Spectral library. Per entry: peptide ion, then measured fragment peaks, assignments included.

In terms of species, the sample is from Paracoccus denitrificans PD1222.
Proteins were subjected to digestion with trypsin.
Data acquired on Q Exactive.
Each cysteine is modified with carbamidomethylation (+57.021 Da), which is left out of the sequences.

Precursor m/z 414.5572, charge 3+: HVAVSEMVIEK
86.097 | 100.0 L/I immonium,
88.040 | 16.7,
101.072 | 8.4,
102.056 | 57.4 E immonium,
104.053 | 64.6 M immonium,
110.072 | 34.6 H immonium,
115.087 | 7.5,
120.081 | 5.6,
129.103 | 25.2 y1-H2O,
130.050 | 9.2,
130.065 | 10.9,
130.087 | 17.1 y1-NH3,
143.118 | 9.5 internal VA-CO,
147.113 | 34.7 y1,
155.081 | 7.6,
159.092 | 6.0,
171.113 | 9.9 internal VA,
173.092 | 26.0,
175.119 | 29.7,
185.165 | 13.4 internal VI-CO,
189.087 | 5.0 internal SE-CO,
199.072 | 12.1 internal SE-H2O,
201.087 | 25.7,
201.124 | 11.2,
203.121 | 15.0 internal MV-CO,
209.140 | 28.0 a2,
213.159 | 10.5 internal VI,
215.139 | 14.6 internal IE-CO,
217.082 | 10.6 internal SE,
231.116 | 11.3 internal MV,
237.135 | 48.1 b2,
240.135 | 9.8,
243.134 | 11.9 internal IE,
258.145 | 34.2 y2-H2O,
274.119 | 8.5,
276.156 | 32.9 y2,
288.203 | 23.0,
290.161 | 24.3 b3-H2O,
308.104 | 13.4,
308.172 | 33.4 b3,
344.976 | 8.4,
359.239 | 5.2,
367.140 | 7.5,
376.672 | 14.6,
379.246 | 6.9 a4,
389.240 | 42.6 y3,
399.233 | 6.6,
406.190 | 6.5,
407.241 | 32.2 b4,
416.261 | 9.8,
417.246 | 23.9,
476.263 | 24.5 b5-H2O,
488.309 | 35.1 y4,
489.318 | 7.1,
494.271 | 10.5 b5,
528.319 | 6.2,
529.347 | 30.7,
546.299 | 5.3,
605.307 | 10.2 b6-H2O,
619.350 | 19.0 y5,
623.315 | 20.7 b6,
628.416 | 26.7,
714.425 | 14.8,
754.353 | 7.3 b7
Posterior probability: 99%